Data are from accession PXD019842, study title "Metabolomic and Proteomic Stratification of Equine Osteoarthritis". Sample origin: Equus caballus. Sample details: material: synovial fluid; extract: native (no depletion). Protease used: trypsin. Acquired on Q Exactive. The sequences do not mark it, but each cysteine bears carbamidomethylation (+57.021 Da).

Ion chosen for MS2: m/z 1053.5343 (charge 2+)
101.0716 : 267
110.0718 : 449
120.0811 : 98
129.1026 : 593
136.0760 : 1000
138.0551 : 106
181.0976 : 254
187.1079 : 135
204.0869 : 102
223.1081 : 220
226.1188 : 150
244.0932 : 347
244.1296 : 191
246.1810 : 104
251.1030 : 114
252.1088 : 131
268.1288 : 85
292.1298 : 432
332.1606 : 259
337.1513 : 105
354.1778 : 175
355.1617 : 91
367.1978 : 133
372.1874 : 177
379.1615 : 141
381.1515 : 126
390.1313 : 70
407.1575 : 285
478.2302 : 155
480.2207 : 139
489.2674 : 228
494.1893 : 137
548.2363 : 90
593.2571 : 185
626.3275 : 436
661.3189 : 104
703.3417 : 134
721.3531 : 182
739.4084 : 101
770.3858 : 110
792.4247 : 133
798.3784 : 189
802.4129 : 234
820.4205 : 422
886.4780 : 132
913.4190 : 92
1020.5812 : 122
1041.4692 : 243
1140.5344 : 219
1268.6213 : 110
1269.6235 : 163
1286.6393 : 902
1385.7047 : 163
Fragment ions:
m/z 246.1810: y2
m/z 489.2674: y4
m/z 626.3275: y5
m/z 739.4084: y6
m/z 886.4780: y7
m/z 1286.6393: y11
m/z 1385.7047: y12
m/z 187.1079: b2
m/z 478.2302: b4
m/z 593.2571: b5
m/z 721.3531: b6
m/z 820.4205: b7
m/z 129.1026: y1-H2O
m/z 1268.6213: y11-H2O
m/z 1269.6235: y11-NH3
m/z 332.1606: b3-H2O
m/z 703.3417: b6-H2O
m/z 802.4129: b7-H2O
m/z 792.4247: a7
m/z 223.1081: int. SY-CO
m/z 244.0932: int. QD
m/z 244.1296: int. DK
m/z 251.1030: int. SY
m/z 252.1088: int. HN
m/z 292.1298: int. YQ
m/z 372.1874: int. QDK
m/z 379.1615: int. SYQ
m/z 381.1515: int. HNE
m/z 407.1575: int. YQD
m/z 480.2207: int. HNEV
m/z 494.1893: int. SYQD
m/z 548.2363: int. PSTDF
m/z 661.3189: int. PSTDFL
m/z 101.0716: Q immonium
m/z 110.0718: H immonium
m/z 120.0811: F immonium
m/z 136.0760: Y immonium
ID: VSYQDKVPSTDFLHNEVK [firm]
Modified residues: none
Calculated mass: 2105.0429 Da
Bonds covered: 10 of 17
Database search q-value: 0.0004
Species: Equus caballus
Measured neutral mass: 2105.054 Da